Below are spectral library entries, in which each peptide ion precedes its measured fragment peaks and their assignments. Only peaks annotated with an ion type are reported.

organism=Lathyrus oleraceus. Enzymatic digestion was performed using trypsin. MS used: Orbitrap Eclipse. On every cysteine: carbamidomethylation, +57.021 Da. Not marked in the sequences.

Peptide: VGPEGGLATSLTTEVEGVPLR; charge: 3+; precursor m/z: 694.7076
129.102	154	a2
155.080	53	internal-GP
173.128	143	internal-SL-CO
175.118	254	y1
183.112	54	internal-SL-H2O
183.149	103	internal-PL-CO
185.092	76	internal-TT-H2O
187.071	39	internal-EG
187.144	64	internal-LT-CO
197.129	43	internal-VP
201.123	136	internal-SL
203.102	59	internal-TT
211.144	42	internal-PL
213.086	49	internal-TE-H2O
215.139	43	internal-LT
227.102	69	internal-PE
229.118	77	internal-EV
231.097	86	internal-TE
244.094	56	internal-EGG
284.122	52	internal-GPE
286.139	66	internal-VEG
288.203	48	y2
355.200	39	a4
368.229	146	y3-NH3
383.194	71	b4
385.256	610	y3
484.325	152	y4
541.347	999	y5
610.320	121	b7
652.382	45	y6-H2O
653.368	56	y6-NH3
670.388	833	y6
681.356	116	b8
764.396	95	b9-H2O
769.458	551	y7
782.402	82	b9
851.425	191	b10-H2O
869.437	131	b10
898.500	265	y8
964.505	96	b11-H2O
982.518	93	b11
999.546	303	y9
1065.562	151	b12-H2O
1083.570	59	b12
1100.597	182	y10
1166.609	55	b13-H2O
1313.656	89	b14
P(correct): 0.99

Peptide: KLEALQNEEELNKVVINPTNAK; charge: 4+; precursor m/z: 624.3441
129.101	410	y1-H2O
130.085	56	y1-NH3
147.112	98	y1
218.150	72	y2
226.082	106	internal-NE-H2O
228.134	94	internal-LN
241.082	63	internal-EE-H2O
243.143	127	internal-NK
244.092	90	internal-NE
259.092	69	internal-EE
265.650	118	y5²⁺
313.150	85	internal-NPT
332.193	144	y3
342.209	101	b6²⁺
353.219	52	b3-H2O
371.229	126	b3
384.187	72	internal-PTNA
433.242	97	y4
442.267	289	b4
463.751	63	b8²⁺
512.284	95	y5-H2O
513.272	54	y5-NH3
527.357	94	a5
530.294	999	y5
555.351	454	b5
599.345	68	y11²⁺
626.327	53	y6-H2O
627.316	92	y6-NH3
644.337	566	y6
655.896	102	y12²⁺
665.396	61	b6-H2O
666.387	81	b6-NH3
683.410	296	b6
711.411	59	y13-H2O²⁺
711.910	65	y13-H2O²⁺ isotope
720.414	160	y13²⁺
720.917	162	y13²⁺ isotope
757.421	371	y7
770.400	56	b13²⁺
775.933	83	y14-H2O²⁺
776.430	105	y14-NH3²⁺
780.426	76	b7-NH3
784.937	207	y14²⁺
785.437	228	y14²⁺ isotope
797.450	216	b7
810.934	92	b14-H2O²⁺
811.430	163	b14-NH3²⁺
819.941	296	b14²⁺
856.489	407	y8
860.960	77	b15-NH3²⁺
869.474	139	b15²⁺
869.976	205	b15²⁺ isotope
926.498	132	b8
955.557	275	y9
1038.511	59	b9-NH3
1055.537	110	b9
1083.653	66	y10
1184.583	91	b10
1197.690	54	y11
1297.672	60	b11
1411.713	103	b12
P(correct): 0.99

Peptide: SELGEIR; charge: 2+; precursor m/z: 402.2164
84.044	102	imm. E-H2O
86.096	999	imm. L/I
102.055	70	imm. E
112.087	18	imm. R-NH3
143.118	47	internal-LG-CO
158.092	74	y1-NH3
171.113	38	internal-LG
175.119	371	y1
187.071	44	internal-GE
189.087	676	a2
217.082	374	b2
271.177	114	y2-NH3
288.204	521	y2
294.181	19	y5²⁺
300.156	95	internal-ELG
312.159	18	b3-H2O
399.234	18	y3-H2O
417.247	44	y3
456.256	23	y4-H2O
457.243	41	y4-NH3
474.268	630	y4
570.325	43	y5-NH3
587.352	880	y5
698.385	41	y6-H2O
716.391	33	y6
P(correct): 0.99